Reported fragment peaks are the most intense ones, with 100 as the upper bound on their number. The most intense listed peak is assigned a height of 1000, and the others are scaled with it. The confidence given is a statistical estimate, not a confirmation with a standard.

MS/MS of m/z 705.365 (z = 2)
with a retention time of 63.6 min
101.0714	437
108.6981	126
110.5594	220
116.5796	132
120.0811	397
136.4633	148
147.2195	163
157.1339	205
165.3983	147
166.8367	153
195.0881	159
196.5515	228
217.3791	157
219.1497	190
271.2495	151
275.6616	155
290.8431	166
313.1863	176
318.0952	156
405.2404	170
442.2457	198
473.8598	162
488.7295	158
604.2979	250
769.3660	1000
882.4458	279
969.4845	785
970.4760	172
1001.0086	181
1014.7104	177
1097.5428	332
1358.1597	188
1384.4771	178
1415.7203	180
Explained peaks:
ion	m/z
y_6	769.37
y_7	882.45
y_8	969.48
y_9	1097.54
b_3	313.19
y_10-H2O++	604.30
a_2	157.13
Imm-Q	101.07
What it could be:
1. LAQQSIC[Carbamidomethyl]ASLYR | 90%
Modifications: carbamidomethylation on C7
Protein match: 3'(2'),5'-bisphosphate nucleotidase 1 (BPNT1, A0A671XM87)
Species: Sparus aurata
Measured neutral mass: 1408.715 Da
Order not fixed by the main ion series: L1-Q3, C7-R12

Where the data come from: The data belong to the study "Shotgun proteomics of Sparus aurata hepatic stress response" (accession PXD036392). Sample source (organism): Sparus aurata. The proteins were cleaved with trypsin. The instrument in this experiment was Q Exactive.